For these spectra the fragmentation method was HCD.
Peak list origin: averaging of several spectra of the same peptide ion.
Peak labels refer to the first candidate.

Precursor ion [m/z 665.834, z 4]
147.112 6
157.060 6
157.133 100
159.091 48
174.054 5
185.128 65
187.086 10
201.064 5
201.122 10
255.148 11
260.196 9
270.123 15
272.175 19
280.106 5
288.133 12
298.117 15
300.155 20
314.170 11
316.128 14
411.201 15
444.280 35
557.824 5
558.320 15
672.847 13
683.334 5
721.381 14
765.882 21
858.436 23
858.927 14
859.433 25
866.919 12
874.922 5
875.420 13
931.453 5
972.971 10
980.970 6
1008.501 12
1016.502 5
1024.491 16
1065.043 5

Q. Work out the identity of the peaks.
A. y1 +K 147.112 | y2 +L 260.196 | y4 +PS 444.280 | y5 +N 558.320 | y6 +Y 721.381 | y7 +H 858.436 | y9++ +KK 557.824 | y11++ +DD 672.847 | y12++ +W 765.882 | y13++ +W[Oxidation] 866.919 | y15++ +DI 980.970 | y16++ +A 1016.502 | b2 +AL 185.128 | b3 +E 314.170 | a2 157.133 | int(SL) 201.122 | int(LAD) 300.155 | immonium W 159.091 | y7 isotope 859.433

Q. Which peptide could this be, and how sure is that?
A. ALEW[Oxidation]LADIW[Oxidation]WDDKKHYNPSLK
Certainty: very likely
Also possible: ALEWLADIW[Oxidation]W[Oxidation]DDKKHYNPSLK (long shot); ALEW[Oxidation]LADIWW[Oxidation]DDKKHYNPSLK (long shot)
Too few site-determining ions to place the modification firmly.

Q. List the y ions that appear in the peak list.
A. y1, y2, y4, y5, y6, y7, y9, y11, y12, y13, y15 and y16.

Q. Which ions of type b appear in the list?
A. b2 and b3.

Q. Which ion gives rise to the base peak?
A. The ion at m/z 157.133 is a2, corresponding to the first 2 residues (AL), charge 1+, minus CO.